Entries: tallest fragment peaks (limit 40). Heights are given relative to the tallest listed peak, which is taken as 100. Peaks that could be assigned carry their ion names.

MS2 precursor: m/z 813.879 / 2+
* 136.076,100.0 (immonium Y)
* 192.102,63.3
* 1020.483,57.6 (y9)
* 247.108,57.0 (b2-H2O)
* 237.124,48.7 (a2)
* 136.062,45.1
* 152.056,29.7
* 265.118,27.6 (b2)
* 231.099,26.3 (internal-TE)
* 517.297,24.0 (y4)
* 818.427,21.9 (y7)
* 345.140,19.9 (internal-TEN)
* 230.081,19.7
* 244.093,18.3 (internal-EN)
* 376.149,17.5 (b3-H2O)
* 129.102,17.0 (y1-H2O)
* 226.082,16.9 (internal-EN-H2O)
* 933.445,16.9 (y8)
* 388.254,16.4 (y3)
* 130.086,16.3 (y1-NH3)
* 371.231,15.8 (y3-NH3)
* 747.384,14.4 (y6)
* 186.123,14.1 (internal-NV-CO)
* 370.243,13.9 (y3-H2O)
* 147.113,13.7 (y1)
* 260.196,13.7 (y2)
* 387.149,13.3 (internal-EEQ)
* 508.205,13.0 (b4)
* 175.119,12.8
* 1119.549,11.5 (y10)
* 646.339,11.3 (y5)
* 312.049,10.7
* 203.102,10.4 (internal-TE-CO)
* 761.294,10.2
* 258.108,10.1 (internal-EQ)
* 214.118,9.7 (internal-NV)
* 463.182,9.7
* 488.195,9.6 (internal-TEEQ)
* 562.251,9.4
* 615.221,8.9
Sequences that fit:
* YTENVSDATEEQIK (99%)
Chemical formula: C68H107N17O29 | Theoretical neutral mass: 1625.7421 Da | Species: Proteus mirabilis

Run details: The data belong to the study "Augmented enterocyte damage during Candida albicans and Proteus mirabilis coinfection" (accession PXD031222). Species listed for the study: Candida albicans and Proteus mirabilis HI4320. Conditions of this sample: strain: HI4320; medium: KBM cell culture medium; treatment: none (unconditioned medium); time: 5 h. The enzyme used for digestion was trypsin. Mass spectrometer used: Q Exactive HF.